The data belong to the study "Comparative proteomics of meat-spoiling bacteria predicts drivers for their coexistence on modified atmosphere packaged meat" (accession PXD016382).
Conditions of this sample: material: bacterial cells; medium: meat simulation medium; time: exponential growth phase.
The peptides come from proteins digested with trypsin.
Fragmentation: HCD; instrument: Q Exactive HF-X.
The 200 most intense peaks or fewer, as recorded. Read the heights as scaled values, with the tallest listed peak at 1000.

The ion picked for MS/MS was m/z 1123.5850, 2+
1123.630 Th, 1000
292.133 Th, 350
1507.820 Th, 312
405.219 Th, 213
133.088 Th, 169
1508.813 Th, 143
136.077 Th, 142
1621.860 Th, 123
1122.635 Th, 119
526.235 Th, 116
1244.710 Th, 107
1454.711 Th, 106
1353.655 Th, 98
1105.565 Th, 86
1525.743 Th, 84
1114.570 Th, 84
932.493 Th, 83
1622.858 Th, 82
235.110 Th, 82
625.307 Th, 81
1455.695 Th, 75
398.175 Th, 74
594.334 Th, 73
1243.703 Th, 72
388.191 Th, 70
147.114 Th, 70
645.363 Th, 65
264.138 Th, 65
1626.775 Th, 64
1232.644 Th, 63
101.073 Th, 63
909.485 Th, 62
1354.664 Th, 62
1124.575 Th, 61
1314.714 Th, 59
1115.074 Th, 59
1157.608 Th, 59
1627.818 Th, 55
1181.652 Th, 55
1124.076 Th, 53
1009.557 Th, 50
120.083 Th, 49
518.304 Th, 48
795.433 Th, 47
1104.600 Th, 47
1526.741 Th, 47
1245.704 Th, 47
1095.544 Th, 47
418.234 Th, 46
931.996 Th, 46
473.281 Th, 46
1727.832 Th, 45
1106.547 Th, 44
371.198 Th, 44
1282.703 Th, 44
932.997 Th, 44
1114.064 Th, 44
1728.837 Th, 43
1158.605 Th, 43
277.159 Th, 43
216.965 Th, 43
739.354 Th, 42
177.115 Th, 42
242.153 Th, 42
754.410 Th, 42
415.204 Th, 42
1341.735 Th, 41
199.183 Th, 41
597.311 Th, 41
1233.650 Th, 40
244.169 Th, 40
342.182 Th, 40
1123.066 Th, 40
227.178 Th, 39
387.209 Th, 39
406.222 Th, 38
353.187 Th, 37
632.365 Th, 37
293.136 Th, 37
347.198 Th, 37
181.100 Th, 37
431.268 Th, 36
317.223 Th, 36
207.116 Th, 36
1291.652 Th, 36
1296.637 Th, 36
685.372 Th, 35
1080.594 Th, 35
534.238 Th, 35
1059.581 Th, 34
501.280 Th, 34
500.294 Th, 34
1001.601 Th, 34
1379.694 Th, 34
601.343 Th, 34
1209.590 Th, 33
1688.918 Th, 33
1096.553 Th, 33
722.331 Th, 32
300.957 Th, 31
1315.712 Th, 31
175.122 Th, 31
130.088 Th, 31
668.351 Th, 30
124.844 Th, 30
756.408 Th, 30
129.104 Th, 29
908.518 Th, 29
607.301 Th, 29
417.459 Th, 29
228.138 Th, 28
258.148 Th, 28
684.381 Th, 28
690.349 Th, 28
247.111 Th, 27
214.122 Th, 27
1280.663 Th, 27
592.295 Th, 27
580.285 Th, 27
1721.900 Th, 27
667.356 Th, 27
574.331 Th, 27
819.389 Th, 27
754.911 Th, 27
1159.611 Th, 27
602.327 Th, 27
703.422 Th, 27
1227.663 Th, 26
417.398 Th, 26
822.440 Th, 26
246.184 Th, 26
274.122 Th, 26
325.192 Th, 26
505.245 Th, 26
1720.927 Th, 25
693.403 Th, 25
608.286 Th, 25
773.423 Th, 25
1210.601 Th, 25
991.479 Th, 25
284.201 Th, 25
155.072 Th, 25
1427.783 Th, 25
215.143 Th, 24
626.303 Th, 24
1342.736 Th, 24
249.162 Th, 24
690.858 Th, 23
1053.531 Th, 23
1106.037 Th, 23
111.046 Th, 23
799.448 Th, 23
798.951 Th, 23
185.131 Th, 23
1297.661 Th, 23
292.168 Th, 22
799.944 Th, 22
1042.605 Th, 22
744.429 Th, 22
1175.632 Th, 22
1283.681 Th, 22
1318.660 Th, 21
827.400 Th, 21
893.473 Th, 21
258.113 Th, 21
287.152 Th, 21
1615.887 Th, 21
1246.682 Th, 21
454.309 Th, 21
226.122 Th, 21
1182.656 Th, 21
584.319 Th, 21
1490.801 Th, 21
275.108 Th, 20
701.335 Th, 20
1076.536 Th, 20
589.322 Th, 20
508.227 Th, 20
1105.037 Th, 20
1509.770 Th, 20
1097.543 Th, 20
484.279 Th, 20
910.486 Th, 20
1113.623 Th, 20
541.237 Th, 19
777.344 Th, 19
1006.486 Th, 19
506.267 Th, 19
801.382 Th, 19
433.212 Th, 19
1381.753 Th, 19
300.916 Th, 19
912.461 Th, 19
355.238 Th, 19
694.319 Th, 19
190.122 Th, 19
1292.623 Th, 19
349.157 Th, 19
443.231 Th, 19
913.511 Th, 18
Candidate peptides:
1. SFYQVNPQTTATLYTLAAEK: 0.99
Formula: C102H156N24O33 | Calculated mass: 2245.1267 Da | Error: +12.8 ppm | Share of listed intensity explained: 23% | Cleavages seen: 13 of 19 | Precursor neutral mass: 2245.155 Da | Order taken from the database: S1-F2, P7-Q8, T10-T12, T15-L16, A18-E19
Fragment assignments: 1507.820 (y14) | 1508.813 (y14 M+1) | 136.077 (immonium Y) | 1621.860 (y15) | 526.235 (b4) | 1114.570 (prec-H2O^2) | 1622.858 (y15 M+1) | 235.110 (b2) | 625.307 (b5) | 398.175 (b3) | 147.114 (y1) | 101.073 (immonium Q) | 1115.074 (prec-H2O^2 M+1) | 1181.652 (y11) | 120.083 (immonium F) | 795.433 (y7) | 418.234 (y4) | 1282.703 (y12) | 739.354 (b6) | 754.410 (y14^2) | 597.311 (a5) | 342.182 (internal QVN) | 632.365 (y6) | 347.198 (y3) | 207.116 (a2) | 130.088 (y1-NH3) | 129.104 (y1-H2O) | 908.518 (y8) | 258.148 (y2-H2O) | 754.911 (y14^2 M+1) | 505.245 (internal YQVN) | 1720.927 (y16) | 1182.656 (y11 M+1) | 1490.801 (y14-NH3) | 508.227 (b4-H2O)